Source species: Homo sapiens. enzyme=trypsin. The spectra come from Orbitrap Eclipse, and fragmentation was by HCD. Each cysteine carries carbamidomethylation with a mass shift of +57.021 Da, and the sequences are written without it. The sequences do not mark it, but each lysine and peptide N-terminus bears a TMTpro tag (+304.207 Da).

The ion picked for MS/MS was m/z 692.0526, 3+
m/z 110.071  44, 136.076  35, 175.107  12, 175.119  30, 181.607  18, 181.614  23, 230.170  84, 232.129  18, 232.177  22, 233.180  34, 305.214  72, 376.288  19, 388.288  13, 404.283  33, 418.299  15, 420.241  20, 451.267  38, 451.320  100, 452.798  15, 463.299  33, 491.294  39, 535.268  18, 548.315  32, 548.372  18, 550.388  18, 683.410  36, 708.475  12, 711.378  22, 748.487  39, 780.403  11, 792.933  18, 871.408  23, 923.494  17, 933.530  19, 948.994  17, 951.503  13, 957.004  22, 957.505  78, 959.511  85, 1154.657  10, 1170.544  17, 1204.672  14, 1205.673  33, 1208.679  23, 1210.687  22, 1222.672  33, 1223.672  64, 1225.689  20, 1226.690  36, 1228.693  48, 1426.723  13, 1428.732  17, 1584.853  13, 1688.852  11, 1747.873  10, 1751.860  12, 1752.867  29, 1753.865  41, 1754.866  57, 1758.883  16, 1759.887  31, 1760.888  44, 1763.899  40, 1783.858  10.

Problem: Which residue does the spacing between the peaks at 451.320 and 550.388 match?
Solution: The gap is 99.068, which matches valine (V), residue mass 99.068.

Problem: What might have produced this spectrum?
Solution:
  WGYCLGERPTVK (confidence 99%)

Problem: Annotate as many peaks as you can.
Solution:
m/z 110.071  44 [?], 136.076  35 [Imm-Y], 175.107  12 [?], 175.119  30 [?], 181.607  18 [?], 181.614  23 [?], 230.170  84 [?], 232.129  18 [?], 232.177  22 [?], 233.180  34 [?], 305.214  72 [whole tag], 376.288  19 [?], 388.288  13 [?], 404.283  33 [?], 418.299  15 [?], 420.241  20 [?], 451.267  38 [?], 451.320  100 [y1], 452.798  15 [y5++], 463.299  33 [a1], 491.294  39 [b1], 535.268  18 [?], 548.315  32 [b2], 548.372  18 [?], 550.388  18 [y2], 683.410  36 [?], 708.475  12 [?], 711.378  22 [b3], 748.487  39 [y4], 780.403  11 [?], 792.933  18 [?], 871.408  23 [b4], 923.494  17 [?], 933.530  19 [?], 948.994  17 [?], 951.503  13 [?], 957.004  22 [?], 957.505  78 [?], 959.511  85 [?], 1154.657  10 [?], 1170.544  17 [?], 1204.672  14 [?], 1205.673  33 [?], 1208.679  23 [?], 1210.687  22 [?], 1222.672  33 [?], 1223.672  64 [?], 1225.689  20 [?], 1226.690  36 [?], 1228.693  48 [?], 1426.723  13 [?], 1428.732  17 [?], 1584.853  13 [?], 1688.852  11 [?], 1747.873  10 [?], 1751.860  12 [?], 1752.867  29 [?], 1753.865  41 [?], 1754.866  57 [?], 1758.883  16 [?], 1759.887  31 [?], 1760.888  44 [?], 1763.899  40 [?], 1783.858  10 [?].

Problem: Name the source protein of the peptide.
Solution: Ribonucleases P/MRP protein subunit POP1 (POP1, Q99575), residues 218 to 229.

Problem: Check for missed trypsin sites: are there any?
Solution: Zero missed sites.

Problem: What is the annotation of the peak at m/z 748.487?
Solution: At m/z 748.487: y4, corresponding to the last 4 residues (PTVK), charge 1+.